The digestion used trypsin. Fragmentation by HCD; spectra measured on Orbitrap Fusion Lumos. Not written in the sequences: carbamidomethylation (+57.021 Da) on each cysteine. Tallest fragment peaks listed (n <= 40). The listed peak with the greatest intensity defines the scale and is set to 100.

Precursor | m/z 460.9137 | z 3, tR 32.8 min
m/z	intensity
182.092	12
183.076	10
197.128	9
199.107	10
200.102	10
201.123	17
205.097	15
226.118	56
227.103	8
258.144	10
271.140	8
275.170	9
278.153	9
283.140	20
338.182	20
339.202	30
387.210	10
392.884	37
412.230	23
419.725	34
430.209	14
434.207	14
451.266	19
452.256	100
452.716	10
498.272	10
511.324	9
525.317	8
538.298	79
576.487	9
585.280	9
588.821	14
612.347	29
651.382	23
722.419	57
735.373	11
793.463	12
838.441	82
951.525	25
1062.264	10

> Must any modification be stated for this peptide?
No modification to report.

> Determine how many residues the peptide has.
It has 12 residues.

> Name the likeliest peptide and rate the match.
FGPQLPESLHQK (almost certain, 99%)

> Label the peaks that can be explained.
b2 = 205.097, y2-17 = 258.144, y2 = 275.170, internal GPQ = 283.140, internal PQL = 339.202, y10^3+ = 392.884, y3 = 412.230, y7^2+ = 419.725, b4 = 430.209, y4 = 525.317, y10^2+ = 588.821, y5 = 612.347, y7 = 838.441, y8 = 951.525
Likely interfering peptide: QAALSLYR/2 at m/z 461.26, with b2 = 200.102, b3 = 271.140, y2 = 338.182, y3 = 451.266, y4 = 538.298, y5 = 651.382, y6 = 722.419